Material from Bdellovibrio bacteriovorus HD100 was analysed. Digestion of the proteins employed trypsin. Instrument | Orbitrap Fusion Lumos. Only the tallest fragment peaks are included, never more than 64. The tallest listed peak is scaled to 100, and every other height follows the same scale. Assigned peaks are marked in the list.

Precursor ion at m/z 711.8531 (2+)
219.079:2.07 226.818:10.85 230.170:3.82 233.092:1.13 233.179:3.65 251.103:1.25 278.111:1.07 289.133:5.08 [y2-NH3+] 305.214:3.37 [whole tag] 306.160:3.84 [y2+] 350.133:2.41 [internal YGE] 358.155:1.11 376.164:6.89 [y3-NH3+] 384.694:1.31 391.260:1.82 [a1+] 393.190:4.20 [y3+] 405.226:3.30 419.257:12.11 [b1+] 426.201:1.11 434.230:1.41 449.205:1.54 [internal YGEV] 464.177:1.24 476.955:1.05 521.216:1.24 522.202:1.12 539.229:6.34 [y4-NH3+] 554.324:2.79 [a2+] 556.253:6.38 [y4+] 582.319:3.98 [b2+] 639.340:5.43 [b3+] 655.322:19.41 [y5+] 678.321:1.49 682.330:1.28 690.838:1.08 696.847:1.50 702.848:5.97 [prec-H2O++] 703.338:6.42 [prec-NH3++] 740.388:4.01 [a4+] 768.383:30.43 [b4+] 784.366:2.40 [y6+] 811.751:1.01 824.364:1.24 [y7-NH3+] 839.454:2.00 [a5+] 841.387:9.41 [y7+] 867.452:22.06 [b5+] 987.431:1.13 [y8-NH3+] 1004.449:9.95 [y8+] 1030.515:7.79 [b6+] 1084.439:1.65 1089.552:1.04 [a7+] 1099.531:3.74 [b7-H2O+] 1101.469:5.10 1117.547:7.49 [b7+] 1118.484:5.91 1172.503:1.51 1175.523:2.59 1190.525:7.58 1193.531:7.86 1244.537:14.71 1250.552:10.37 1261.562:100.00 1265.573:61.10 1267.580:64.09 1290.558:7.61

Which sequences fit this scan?
[+304.2071]-NYGEVYSMR
Confidence in the match: 0.99

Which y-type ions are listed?
y2, y3, y4, y5, y6, y7 and y8.

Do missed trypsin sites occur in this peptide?
None present.

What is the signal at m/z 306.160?
m/z: 306.160 | Ion: y2+ | Description: the last 2 residues (MR), charge 1+

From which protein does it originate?
PorV/PorQ family protein (Bd3145, Q6MIL0), residues 114 to 122.